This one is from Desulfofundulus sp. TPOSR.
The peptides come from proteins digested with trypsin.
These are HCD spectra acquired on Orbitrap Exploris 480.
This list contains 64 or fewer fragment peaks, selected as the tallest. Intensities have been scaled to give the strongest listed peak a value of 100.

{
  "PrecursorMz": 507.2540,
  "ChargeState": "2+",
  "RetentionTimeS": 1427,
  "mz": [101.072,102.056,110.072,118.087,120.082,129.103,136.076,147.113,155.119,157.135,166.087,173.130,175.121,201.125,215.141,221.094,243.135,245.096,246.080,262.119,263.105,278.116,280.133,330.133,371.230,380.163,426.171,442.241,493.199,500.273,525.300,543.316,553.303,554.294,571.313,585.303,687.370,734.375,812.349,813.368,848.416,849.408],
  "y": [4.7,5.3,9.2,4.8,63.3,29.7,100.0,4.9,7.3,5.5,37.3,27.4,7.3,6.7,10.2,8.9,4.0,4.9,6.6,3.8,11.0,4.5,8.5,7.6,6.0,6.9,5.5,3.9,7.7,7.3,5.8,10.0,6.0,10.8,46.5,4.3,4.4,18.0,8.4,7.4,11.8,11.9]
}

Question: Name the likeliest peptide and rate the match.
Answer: KIEEAYNF, 0.98

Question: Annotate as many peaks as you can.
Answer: [(102.056, "Imm-E"), (120.082, "Imm-F"), (136.076, "Imm-Y"), (166.087, "y1"), (215.141, "internal-IE-CO"), (243.135, "internal-IE"), (262.119, "y2-H2O"), (263.105, "y2-NH3"), (278.116, "internal-YN"), (280.133, "y2"), (330.133, "internal-EEA"), (371.230, "b3"), (426.171, "y3-NH3"), (500.273, "b4"), (543.316, "a5"), (553.303, "b5-H2O"), (571.313, "b5"), (734.375, "b6"), (848.416, "b7")]